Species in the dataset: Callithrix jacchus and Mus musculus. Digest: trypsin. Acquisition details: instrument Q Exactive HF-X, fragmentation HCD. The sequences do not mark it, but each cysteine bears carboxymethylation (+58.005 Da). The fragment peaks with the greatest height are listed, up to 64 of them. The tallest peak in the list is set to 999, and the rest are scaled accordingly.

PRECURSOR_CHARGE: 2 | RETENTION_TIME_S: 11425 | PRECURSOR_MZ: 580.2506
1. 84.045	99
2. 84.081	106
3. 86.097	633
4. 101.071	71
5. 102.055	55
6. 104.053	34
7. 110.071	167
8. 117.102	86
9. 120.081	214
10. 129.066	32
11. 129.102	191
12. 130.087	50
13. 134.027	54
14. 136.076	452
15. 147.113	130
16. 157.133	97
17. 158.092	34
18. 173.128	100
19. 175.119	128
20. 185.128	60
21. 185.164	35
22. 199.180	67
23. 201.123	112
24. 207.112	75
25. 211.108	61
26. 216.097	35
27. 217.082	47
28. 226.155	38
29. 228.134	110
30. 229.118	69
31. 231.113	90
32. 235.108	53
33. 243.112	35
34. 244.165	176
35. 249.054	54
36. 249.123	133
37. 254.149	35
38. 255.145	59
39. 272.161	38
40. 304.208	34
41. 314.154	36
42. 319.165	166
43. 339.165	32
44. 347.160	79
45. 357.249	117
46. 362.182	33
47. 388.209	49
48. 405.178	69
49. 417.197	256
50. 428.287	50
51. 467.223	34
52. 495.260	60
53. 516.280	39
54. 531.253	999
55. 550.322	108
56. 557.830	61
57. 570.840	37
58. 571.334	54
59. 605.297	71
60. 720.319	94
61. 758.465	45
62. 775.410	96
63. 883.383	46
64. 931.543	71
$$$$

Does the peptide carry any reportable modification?
No, none.

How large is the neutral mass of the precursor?
Neutral mass = 2 × (m/z − 1.00728) = 1158.487 Da.

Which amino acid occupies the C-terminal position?
K (lysine).

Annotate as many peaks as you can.
L/I immonium 86.097
Y immonium 136.076
F immonium 120.081
y1-H2O 129.102
y2 244.165
a2 249.123
y1 147.113
K-NH3 immonium 84.081
E-H2O immonium 84.045
y6 720.319
y5 605.297
y3 405.178
a1 102.055
y1-NH3 130.087
y7 883.383
y2-H2O 226.155

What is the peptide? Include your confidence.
{"EFYDSLCPK": "99%"}